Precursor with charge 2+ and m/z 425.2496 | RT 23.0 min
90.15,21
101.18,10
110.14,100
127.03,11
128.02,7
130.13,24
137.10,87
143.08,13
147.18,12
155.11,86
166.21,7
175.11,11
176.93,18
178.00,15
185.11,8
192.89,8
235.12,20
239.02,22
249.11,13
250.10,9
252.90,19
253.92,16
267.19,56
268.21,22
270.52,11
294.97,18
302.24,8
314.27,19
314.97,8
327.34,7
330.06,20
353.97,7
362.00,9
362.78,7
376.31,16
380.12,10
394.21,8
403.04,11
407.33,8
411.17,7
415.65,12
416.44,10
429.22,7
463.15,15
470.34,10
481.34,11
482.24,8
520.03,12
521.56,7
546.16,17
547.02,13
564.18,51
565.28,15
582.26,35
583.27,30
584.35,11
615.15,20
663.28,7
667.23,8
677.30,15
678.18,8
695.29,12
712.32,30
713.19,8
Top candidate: HEITTIK(+8.01)
Match confidence: 0.99
Alternative assignments: -
Elemental formula: C31[13C]6H64N8[15N]2O12 | Theoretical neutral mass: 848.4847 Da | Residues whose order the peaks leave open: none
Peak labels: 137.10 = y1-H2O | 155.11 = y1 | 239.02 = a2 | 249.11 = b2-H2O | 267.19 = b2 | 380.12 = b3 | 463.15 = b4-H2O | 470.34 = y4 | 481.34 = b4 | 564.18 = b5-H2O | 565.28 = b5-H2O 13C | 582.26 = b5 | 677.30 = b6-H2O | 678.18 = b6-H2O 13C | 695.29 = b6 | 712.32 = y6 | 713.19 = y6 13C

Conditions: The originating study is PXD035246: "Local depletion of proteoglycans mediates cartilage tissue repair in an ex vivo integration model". The sample was prepared from Sus scrofa domesticus. Sample conditions: material: articular cartilage explant; medium: SILAC DMEM with 10% dialyzed FBS, heavy arginine and lysine. The peptides come from proteins digested with trypsin. Instrument = Orbitrap Fusion Lumos; fragmentation = HCD. Fragment m/z values are accurate only to about 0.5.